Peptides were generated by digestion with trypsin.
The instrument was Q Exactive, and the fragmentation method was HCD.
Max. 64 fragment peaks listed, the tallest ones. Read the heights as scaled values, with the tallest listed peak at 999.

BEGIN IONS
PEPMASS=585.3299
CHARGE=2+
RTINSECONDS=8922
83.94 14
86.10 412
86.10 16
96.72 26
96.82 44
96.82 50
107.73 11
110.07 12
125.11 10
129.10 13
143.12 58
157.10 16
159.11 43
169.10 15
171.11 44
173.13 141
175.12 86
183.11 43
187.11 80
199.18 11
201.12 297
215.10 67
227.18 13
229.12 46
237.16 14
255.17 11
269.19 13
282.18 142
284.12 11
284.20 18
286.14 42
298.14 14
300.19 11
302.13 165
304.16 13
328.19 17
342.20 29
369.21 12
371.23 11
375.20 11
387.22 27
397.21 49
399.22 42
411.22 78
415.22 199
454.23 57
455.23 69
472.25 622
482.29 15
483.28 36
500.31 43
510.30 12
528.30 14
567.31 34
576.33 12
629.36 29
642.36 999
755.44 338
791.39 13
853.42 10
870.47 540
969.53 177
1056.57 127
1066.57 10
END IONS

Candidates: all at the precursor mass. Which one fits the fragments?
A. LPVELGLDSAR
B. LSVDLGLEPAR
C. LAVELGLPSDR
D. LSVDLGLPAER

LSVDLGLPAER, labeled D.

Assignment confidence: 0.99
Marked peaks:
mz,ion
175.12,y1
304.16,y2
375.20,y3
472.25,y4
642.36,y6
755.44,y7
870.47,y8
969.53,y9
1056.57,y10
201.12,b2
300.19,b3
415.22,b4
528.30,b5
455.23,y4-NH3
369.21,y7-H2O^2
183.11,b2-H2O
282.18,b3-H2O
397.21,b4-H2O
510.30,b5-H2O
567.31,b6-H2O
173.13,a2
387.22,a4
500.31,a5
576.33,parent-H2O^2
143.12,internal-LG-CO
159.11,internal-SV-CO
169.10,internal-PA
171.11,internal-LG
187.11,internal-SV
215.10,internal-VD
229.12,internal-DL
284.12,internal-SVD-H2O
284.20,internal-LGL
286.14,internal-DLG
298.14,internal-PAE
302.13,internal-SVD
328.19,internal-VDL
399.22,internal-DLGL
411.22,internal-LPAE
86.10,imm. L/I